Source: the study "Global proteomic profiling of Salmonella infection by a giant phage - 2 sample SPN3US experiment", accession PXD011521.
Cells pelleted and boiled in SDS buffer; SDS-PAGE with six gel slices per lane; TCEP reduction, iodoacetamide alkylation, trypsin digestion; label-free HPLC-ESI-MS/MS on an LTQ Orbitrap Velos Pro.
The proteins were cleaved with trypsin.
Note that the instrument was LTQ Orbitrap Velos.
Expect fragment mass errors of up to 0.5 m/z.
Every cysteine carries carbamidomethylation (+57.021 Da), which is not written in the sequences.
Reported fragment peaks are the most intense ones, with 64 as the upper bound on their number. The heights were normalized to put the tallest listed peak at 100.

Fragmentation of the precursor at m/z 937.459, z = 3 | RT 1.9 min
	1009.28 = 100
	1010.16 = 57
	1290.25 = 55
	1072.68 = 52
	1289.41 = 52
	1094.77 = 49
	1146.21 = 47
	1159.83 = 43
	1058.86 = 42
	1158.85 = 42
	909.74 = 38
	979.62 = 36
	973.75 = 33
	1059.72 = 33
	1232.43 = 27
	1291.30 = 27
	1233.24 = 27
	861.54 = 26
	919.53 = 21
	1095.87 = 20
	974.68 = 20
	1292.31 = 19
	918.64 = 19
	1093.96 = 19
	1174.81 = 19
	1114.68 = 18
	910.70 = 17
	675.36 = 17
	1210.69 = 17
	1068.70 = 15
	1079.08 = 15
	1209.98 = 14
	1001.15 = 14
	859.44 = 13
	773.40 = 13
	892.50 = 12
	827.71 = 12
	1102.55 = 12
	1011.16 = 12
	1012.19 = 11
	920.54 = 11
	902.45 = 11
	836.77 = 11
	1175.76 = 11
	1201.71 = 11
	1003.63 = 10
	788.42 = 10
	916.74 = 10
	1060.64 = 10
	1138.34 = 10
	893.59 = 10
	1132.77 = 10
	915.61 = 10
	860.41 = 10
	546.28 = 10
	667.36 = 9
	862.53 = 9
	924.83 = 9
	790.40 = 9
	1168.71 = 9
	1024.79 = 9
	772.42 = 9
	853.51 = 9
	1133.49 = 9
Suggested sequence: DLYQFWGDIITDKLNEALEAQGDR
Probability correct: 0.98
Modifications: none | Explained intensity: 17% | Backbone bonds with an ion: 9 of 23 | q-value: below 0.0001 | Order taken from the database: D1-Q4, G7-L14, N15-E16, Q21-R24
Marked peaks:
1072.68  y19++
1146.21  y20++
979.62  y18++
675.36  y6
1068.70  b18++
859.44  y8
1102.55  y10
788.42  y7
546.28  y5
667.36  b5
1168.71  b20++
853.51  b6